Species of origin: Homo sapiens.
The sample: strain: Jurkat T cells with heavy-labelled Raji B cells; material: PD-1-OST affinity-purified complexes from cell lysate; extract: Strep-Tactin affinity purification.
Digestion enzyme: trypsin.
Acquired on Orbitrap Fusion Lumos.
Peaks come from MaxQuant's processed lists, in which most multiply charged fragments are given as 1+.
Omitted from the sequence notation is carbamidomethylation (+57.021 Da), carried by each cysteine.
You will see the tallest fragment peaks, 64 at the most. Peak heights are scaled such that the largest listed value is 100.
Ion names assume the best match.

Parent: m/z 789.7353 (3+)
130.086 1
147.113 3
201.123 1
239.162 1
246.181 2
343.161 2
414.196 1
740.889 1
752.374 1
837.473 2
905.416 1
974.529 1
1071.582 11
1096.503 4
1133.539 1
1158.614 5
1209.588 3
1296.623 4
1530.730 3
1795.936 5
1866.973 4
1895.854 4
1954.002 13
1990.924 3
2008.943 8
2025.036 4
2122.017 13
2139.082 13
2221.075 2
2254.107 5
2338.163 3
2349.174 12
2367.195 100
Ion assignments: no ion series assigned
Candidates, best first: unknown